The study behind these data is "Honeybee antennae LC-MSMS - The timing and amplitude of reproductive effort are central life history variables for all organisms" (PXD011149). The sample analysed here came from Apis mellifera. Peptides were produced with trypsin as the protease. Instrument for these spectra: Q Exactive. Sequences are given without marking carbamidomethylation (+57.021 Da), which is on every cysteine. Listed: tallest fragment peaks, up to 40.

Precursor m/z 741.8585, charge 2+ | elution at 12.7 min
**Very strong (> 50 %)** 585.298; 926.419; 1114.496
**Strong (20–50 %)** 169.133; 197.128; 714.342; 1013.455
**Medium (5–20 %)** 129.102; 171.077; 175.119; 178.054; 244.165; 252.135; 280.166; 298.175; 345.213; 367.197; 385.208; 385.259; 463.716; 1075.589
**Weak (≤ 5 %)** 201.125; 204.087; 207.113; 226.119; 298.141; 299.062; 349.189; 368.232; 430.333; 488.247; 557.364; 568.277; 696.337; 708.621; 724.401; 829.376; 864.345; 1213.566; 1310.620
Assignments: 169.133 [int. PV-CO], 175.119 [y1], 197.128 [int. PV], 201.125 [int. VT], 252.135 [b3-H2O], 280.166 [int. TPV-H2O], 298.175 [int. TPV], 385.208 [int. PVTS], 463.716 [y8++], 488.247 [y4], 568.277 [y5-NH3], 585.298 [y5], 696.337 [y6-H2O], 714.342 [y6], 829.376 [y7], 926.419 [y8], 1013.455 [y9], 1114.496 [y10], 1213.566 [y11], 1310.620 [y12]
Top hit: ATPVTSPDEPPSER
Confidence in the match: 99%
Modified residues: none; Matched intensity: 85%; Bonds covered: 10 of 13; Neutral mass: 1481.702 Da